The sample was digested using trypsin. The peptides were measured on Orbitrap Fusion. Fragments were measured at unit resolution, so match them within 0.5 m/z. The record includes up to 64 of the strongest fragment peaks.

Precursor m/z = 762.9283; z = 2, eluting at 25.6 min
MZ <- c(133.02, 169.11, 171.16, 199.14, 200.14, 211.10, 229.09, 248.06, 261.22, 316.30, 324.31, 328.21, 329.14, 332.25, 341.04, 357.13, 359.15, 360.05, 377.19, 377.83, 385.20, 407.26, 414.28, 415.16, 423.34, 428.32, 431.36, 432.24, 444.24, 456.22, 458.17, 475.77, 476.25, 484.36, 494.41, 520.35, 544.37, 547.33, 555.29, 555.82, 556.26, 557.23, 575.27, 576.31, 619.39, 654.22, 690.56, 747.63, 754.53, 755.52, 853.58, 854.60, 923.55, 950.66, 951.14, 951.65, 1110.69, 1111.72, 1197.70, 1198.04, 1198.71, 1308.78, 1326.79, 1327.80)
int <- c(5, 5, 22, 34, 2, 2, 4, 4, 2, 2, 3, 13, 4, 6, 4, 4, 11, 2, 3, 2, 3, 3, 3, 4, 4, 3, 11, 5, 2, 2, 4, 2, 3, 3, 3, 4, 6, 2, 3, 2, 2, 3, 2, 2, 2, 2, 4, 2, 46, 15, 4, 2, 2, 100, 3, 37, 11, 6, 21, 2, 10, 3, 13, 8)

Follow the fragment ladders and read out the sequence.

With m/z 762.9283 and charge 2+, the precursor has a neutral mass of 1523.842 Da.

From the C-terminus, the y series, with water plus one proton (19.018) as its origin:
y ion 261.22: +242.20 = a gap that may be E + L/I, or K/Q + N (this step gives no order)
y ion 332.25: +71.03 = A
y ion 431.36: +99.11 = V
y ion 544.37: +113.01 = L/I
y ion 754.53: +210.16 = a gap that may be L/I + P (this step gives no order)
y ion 853.58: +99.05 = V
y ion 950.66: +97.08 = P
y ion 1110.69: +160.03 = C(+57.02)
y ion 1197.70: +87.01 = S
y ion 1326.79: +129.09 = E
How far from the last y ion to MH+? 198.06 = a gap that may be P + T, or V + V (this step gives no order)

b ions in order from the N-terminus, measured from a proton (1.007):
b2 199.14: +198.13 = a gap that may be P + T, or V + V (this step gives no order)
b3 328.21: +129.07 = E
b4 415.16: +86.95 = S
b5 575.27: +160.11 = C(+57.02)

These singly charged ions give only part of the sequence: [gap 198.13]ESC[+57.0215]PV[gap 210.16]LVA[gap 242.20]. Read L as L or I.

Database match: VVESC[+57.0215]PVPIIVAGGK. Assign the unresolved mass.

The gap of 198.13 is VV, calculated 198.137.
The gap of 210.16 is PI, calculated 210.137.
The gap of 242.20 is GGK, calculated 242.138.
The peptide's calculated mass is 1523.838 Da.

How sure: 0.99
Peak assignments:
- 171.16: a2
- 199.14: b2
- 261.22: y3
- 328.21: b3
- 332.25: y4
- 377.83: y8(2+)
- 414.28: y5-NH3
- 415.16: b4
- 431.36: y5
- 544.37: y6
- 547.33: a5
- 555.82: y11(2+)
- 557.23: b5-H2O
- 575.27: b5
- 754.53: y8
- 755.52: y8 isotope
- 853.58: y9
- 854.60: y9 isotope
- 950.66: y10
- 1110.69: y11
- 1111.72: y11 isotope
- 1197.70: y12
- 1308.78: y13-H2O
- 1326.79: y13
- 1327.80: y13 isotope